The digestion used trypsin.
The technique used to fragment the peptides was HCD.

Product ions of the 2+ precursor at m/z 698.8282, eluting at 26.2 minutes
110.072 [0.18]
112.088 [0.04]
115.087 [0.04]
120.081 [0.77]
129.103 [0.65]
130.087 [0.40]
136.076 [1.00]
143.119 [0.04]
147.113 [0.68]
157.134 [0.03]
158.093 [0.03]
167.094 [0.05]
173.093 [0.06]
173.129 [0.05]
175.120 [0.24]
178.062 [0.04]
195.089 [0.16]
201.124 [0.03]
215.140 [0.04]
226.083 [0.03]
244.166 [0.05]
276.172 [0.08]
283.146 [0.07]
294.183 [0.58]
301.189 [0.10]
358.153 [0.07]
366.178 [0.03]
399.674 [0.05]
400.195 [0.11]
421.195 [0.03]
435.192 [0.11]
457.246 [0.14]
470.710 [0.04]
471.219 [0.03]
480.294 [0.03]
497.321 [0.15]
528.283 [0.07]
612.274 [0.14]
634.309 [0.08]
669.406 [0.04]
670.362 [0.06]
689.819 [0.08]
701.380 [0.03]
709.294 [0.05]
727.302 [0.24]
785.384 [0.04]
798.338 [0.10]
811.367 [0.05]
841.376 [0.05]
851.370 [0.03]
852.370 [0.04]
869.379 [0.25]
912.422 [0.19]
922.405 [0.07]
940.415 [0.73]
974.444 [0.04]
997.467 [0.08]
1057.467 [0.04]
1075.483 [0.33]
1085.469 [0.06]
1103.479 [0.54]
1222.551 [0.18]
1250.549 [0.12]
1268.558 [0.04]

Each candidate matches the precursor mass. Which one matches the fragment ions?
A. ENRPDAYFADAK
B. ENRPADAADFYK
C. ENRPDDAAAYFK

Answer: C
The b and y ions that match come to 7 for A, 8 for B and 19 for C.

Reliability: 99%
Interpreted peaks: immonium R-NH3 at 112.088, immonium F at 120.081, y1-H2O+ at 129.103, y1-NH3+ at 130.087, immonium Y at 136.076, y1+ at 147.113, b2-H2O+ at 226.083, y2-H2O+ at 276.172, y2+ at 294.183, b7++ at 399.674, b3+ at 400.195, b8++ at 435.192, y3+ at 457.246, b9++ at 470.710, y4+ at 528.283, b5+ at 612.274, y11++ at 634.309, y6+ at 670.362, precursor-H2O++ at 689.819, b6-H2O+ at 709.294, b6+ at 727.302, y7+ at 785.384, b7+ at 798.338, b8-H2O+ at 851.370, b8+ at 869.379, a9+ at 912.422, b9-H2O+ at 922.405, b9+ at 940.415, y9+ at 997.467, a10+ at 1075.483, b10-H2O+ at 1085.469, b10+ at 1103.479, a11+ at 1222.551, b11+ at 1250.549